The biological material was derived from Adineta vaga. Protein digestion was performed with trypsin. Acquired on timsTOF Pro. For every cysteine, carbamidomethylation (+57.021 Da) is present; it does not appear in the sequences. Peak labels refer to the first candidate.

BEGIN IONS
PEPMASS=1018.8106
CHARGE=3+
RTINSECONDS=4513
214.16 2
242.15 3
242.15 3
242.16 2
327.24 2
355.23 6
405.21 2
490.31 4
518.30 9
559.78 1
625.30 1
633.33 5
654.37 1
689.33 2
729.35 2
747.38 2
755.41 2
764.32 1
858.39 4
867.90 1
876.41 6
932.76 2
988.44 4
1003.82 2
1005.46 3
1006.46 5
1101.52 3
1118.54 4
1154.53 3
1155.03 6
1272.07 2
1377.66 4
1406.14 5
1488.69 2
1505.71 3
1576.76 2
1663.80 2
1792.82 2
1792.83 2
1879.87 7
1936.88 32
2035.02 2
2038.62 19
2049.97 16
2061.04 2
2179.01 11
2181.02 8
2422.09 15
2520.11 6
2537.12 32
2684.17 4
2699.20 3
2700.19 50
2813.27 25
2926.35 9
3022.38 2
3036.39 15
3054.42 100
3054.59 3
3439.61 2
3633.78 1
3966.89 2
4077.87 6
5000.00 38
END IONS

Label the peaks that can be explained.
mz,ion
3054.42,prec+
2700.19,y24+
2537.12,y23+
1936.88,b19+
2813.27,y25+
2049.97,y19+
2422.09,y22+
2179.01,y20+
2926.35,y26+
518.30,b5+
1879.87,y17+
2520.11,y23-NH3+
355.23,b4+
1155.03,y21++ iso1
876.41,b8+
633.33,b6+
1377.66,y12+
1118.54,b10+
988.44,b9-NH3+
490.31,a5+
1505.71,y13+
242.15,b3+
1101.52,b10-NH3+
1154.53,y21++
1005.46,b9+
689.33,y12++
1663.80,y15+
1576.76,y14+
327.24,a4+
755.41,y6+
747.38,b7+
729.35,b7-H2O+
1488.69,y13-NH3+
1792.83,y16+
214.16,a3+
625.30,y10++
559.78,y9++
654.37,y5+

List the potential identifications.
  GALLYDNEEIGSESAQGAMSEFTQHTLR [almost certain]

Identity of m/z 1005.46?
The m/z 1005.46 peak is b9+, meaning the first 9 residues (GALLYDNEE), charge 1+.

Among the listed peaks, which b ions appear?
b3, b4, b5, b6, b7, b8, b9, b10 and b19.